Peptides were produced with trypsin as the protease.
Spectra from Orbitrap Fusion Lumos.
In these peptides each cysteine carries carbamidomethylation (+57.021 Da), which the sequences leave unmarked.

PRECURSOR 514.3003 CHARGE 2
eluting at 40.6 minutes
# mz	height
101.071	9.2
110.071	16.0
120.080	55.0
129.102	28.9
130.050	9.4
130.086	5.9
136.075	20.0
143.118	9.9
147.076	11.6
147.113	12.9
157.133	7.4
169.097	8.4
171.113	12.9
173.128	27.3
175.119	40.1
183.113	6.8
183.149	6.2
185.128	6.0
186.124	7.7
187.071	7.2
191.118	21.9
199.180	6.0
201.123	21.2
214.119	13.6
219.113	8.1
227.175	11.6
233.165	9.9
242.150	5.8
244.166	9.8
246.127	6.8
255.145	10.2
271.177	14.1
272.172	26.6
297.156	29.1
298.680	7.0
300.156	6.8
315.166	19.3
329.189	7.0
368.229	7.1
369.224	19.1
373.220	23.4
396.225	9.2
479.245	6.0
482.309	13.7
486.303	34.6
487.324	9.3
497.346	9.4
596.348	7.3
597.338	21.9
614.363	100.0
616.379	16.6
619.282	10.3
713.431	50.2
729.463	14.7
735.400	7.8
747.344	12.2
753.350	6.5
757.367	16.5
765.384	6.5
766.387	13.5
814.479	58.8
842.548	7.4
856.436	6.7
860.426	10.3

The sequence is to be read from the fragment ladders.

The precursor ion (m/z 514.3003, charge 2+) has a neutral mass of 1026.586 Da.

y series read C-terminus first; origin at water plus a proton (19.018):
y1 175.119: +156.101 = R
y2 272.172: +97.053 = P
y3 373.220: +101.048 = T
y4 486.303: +113.083 = L/I
y5 614.363: +128.060 = Q
y6 713.431: +99.068 = V
y7 814.479: +101.048 = T
Difference between MH+ and the last y ion: 213.11 = a gap that fits G + R, or N + V (order open)

In the b series, reading runs from the N-terminus and begins at a proton (1.007):
b? 214.119: +213.112 = a gap that fits G + R, or N + V (order open)
b? 315.166: +101.047 = T

Putting the steps together: (213.112 Da)TVQLTPR. This is not a full sequence. L = Leu or Ile.

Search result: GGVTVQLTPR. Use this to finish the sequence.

213.112 Da is GGV, whose residues add up to 213.111.
Whole peptide: calculated 1026.582 Da, measured 1026.586.

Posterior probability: 99%
Peak assignments:
175.119	y1
272.172	y2
373.220	y3
486.303	y4
614.363	y5
713.431	y6
814.479	y7
214.119	b3
315.166	b4
255.145	y2-NH3
596.348	y5-H2O
597.338	y5-NH3
298.680	y5-H2O²⁺
297.156	b4-H2O
396.225	b5-H2O
186.124	a3
173.128	internal VT-CO
183.113	internal VT-H2O
201.123	internal VT
242.150	internal QL
101.071	Q immonium